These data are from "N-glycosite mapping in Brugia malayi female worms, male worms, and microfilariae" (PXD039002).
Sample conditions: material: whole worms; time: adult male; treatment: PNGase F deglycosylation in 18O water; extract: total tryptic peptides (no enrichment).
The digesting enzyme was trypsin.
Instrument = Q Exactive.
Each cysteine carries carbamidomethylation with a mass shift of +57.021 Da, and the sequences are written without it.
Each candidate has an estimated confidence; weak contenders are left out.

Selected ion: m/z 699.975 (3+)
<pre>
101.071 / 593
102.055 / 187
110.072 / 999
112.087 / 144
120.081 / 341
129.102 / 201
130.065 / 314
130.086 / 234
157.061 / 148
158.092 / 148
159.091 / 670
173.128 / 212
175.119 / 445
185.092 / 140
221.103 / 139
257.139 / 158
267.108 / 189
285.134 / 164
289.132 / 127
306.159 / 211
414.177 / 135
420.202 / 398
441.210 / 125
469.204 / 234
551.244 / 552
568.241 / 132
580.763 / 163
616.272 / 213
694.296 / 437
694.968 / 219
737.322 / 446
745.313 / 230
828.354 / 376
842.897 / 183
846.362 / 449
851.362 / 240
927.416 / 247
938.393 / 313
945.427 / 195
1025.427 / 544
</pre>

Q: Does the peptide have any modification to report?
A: No, none to report.

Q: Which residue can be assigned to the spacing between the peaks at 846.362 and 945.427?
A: Peak-to-peak difference 99.065; matches valine (V), residue mass 99.068.

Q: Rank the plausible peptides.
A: TTEHFETVQSSNWMNMR
Est. probability: 0.99
Other candidates: nothing close

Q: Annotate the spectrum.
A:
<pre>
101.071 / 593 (imm(Q))
102.055 / 187 (imm(E))
110.072 / 999 (imm(H))
112.087 / 144 (imm(R-NH3))
120.081 / 341 (imm(F))
129.102 / 201 (?)
130.065 / 314 (?)
130.086 / 234 (?)
157.061 / 148 (?)
158.092 / 148 (y1-NH3)
159.091 / 670 (imm(W))
173.128 / 212 (?)
175.119 / 445 (y1)
185.092 / 140 (b2-H2O)
221.103 / 139 (?)
257.139 / 158 (int HF-CO)
267.108 / 189 (int EH)
285.134 / 164 (int HF)
289.132 / 127 (y2-NH3)
306.159 / 211 (y2)
414.177 / 135 (int EHF)
420.202 / 398 (y3)
441.210 / 125 (a4)
469.204 / 234 (b4)
551.244 / 552 (y4)
568.241 / 132 (y9-H2O++)
580.763 / 163 (b10++)
616.272 / 213 (b5)
694.296 / 437 (precursor-NH3+++)
694.968 / 219 (?)
737.322 / 446 (y5)
745.313 / 230 (b6)
828.354 / 376 (b7-H2O)
842.897 / 183 (?)
846.362 / 449 (b7)
851.362 / 240 (y6)
927.416 / 247 (b8-H2O)
938.393 / 313 (y7)
945.427 / 195 (b8)
1025.427 / 544 (y8)
</pre>

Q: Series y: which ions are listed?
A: y1, y2, y3, y4, y5, y6, y7 and y8.